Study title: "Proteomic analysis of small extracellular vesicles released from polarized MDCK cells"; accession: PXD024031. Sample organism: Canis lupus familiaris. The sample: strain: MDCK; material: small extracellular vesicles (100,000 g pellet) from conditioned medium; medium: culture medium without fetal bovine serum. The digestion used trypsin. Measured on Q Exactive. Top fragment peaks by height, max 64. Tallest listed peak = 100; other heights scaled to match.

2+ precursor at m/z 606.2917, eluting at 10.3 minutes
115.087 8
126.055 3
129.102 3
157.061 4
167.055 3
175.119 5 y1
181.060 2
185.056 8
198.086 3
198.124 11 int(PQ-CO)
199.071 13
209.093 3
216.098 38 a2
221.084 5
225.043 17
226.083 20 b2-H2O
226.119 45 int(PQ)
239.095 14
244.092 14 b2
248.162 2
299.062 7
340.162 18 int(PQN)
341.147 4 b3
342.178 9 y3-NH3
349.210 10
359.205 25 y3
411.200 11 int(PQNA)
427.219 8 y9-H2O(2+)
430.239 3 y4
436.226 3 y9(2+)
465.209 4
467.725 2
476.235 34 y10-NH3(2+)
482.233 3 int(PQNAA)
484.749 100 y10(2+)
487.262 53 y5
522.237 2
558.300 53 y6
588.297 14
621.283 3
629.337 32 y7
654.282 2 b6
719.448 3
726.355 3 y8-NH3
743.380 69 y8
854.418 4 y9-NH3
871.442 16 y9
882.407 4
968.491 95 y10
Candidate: NEPQNAAGAPSR (prob. 0.99)
Mods: none
Theoretical neutral mass: 1210.5691 Da
Backbone bonds with an ion: 9 of 11
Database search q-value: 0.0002
From protein: Ras-related protein Rab-5C (RAB5C, P51147)
Residues: 185-196
Protein's organism: Canis lupus
Order taken from the database: N1-E2, P10-S11